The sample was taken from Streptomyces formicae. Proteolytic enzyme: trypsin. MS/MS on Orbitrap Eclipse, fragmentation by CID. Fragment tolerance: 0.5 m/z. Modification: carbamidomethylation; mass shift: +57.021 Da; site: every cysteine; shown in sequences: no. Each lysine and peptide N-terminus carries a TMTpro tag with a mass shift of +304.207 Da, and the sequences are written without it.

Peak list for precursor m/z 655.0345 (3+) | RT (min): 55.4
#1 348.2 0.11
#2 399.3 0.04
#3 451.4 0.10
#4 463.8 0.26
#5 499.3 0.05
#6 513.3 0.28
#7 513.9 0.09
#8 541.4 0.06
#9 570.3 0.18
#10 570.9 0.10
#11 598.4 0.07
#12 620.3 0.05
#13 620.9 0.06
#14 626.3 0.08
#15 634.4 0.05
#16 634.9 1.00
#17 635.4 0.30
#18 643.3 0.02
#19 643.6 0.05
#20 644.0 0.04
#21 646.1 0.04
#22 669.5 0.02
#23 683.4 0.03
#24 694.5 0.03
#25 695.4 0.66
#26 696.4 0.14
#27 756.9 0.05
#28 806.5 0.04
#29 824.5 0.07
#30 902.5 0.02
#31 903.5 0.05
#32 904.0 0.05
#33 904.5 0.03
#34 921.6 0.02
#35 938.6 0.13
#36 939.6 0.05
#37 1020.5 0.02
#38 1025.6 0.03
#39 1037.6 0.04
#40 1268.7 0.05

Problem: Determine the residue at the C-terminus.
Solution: Lysine (K).

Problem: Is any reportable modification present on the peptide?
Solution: None to report.

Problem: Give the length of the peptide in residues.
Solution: A total of 11 residues.

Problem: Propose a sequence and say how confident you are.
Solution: VHQQEVNEPFK
Est. probability: 0.99

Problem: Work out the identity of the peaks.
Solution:
451.4  y1
598.4  y2
695.4  y3
348.2  y3^2+
824.5  y4
938.6  y5
1037.6  y6
541.4  b2
669.5  b3
399.3  b4^2+
463.8  b5^2+
1025.6  b6
570.3  b7^2+
1268.7  b8
634.9  b8^2+
683.4  b9^2+
756.9  b10^2+
806.5  y4-18
921.6  y5-17
513.3  b6^2+ or a2
696.4  y3 iso1
939.6  y5 iso1

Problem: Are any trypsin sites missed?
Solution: There are none.

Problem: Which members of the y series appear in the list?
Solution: y1, y2, y3, y4, y5 and y6.

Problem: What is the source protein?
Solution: Small ribosomal subunit protein uS9 (rpsI, A0A291QEA9), residues 85 to 95.

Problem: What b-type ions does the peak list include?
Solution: b2, b3, b4, b5, b6, b7, b8, b9 and b10.